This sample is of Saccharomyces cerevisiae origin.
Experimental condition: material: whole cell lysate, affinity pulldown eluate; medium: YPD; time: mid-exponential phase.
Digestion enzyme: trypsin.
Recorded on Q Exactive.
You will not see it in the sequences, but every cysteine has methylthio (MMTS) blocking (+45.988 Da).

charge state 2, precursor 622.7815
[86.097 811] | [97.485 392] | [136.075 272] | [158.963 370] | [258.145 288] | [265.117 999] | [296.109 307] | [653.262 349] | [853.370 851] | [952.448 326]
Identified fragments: 86.097 Imm-L/I, 136.075 Imm-Y, 265.117 a2, 296.109 y2, 653.262 y5, 853.370 y7, 952.448 y8
Suggested sequence: EYVSLLEDCK
Match probability: 90%
Modified residues: only the fixed ones
Elemental formula: C53H85N11O19S2
Theoretical neutral mass: 1243.5465 Da
Error: +1.6 ppm
Matched intensity: 79%
Cleavages seen: 4 of 9
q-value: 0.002
Species: Saccharomyces cerevisiae
Observed mass: 1243.548 Da
Residues the ladder does not order: E1-Y2, S4-L5, L6-D8, C9-K10